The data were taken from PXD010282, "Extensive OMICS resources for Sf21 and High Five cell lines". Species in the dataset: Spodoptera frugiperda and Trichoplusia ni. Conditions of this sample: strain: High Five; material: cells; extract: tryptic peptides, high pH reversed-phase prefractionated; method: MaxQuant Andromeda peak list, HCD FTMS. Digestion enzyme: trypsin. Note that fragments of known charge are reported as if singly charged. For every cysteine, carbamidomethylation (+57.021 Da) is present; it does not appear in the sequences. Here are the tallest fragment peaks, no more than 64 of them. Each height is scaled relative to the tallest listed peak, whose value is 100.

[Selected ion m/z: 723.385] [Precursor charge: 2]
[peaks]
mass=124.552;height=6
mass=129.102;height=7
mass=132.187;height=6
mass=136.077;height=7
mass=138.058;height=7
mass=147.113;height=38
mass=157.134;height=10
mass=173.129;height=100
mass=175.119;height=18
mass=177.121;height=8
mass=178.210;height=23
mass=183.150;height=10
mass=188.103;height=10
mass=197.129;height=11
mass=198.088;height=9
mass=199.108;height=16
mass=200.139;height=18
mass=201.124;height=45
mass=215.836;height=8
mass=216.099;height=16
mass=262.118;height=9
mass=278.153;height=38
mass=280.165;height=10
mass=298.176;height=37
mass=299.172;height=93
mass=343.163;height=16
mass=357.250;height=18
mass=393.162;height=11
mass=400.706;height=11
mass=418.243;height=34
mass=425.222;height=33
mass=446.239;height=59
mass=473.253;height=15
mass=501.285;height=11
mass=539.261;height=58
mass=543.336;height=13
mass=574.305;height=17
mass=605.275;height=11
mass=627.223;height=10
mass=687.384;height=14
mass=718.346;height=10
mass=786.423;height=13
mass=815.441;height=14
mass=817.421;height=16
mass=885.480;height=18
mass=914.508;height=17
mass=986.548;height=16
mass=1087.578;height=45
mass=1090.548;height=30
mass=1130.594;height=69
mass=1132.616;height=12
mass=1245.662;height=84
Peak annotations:
147.11	y1
357.25	y3
543.34	y4
786.42	y6
885.48	y7
986.55	y8
1087.58	y9
1245.66	y11
201.12	b2
129.10	y1-H2O
173.13	a2
343.16	VDQ internal
Best candidate: TVSATTVDQWPIK (0.99)
Formula: C65H104N16O21 | Theoretical neutral mass: 1444.7562 Da | Bonds covered: 8 of 12 | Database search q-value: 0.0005 | Neutral mass: 1444.755 Da | Order not fixed by the main ion series: T1-V2, S3-A4, D8-Q9, P11-I12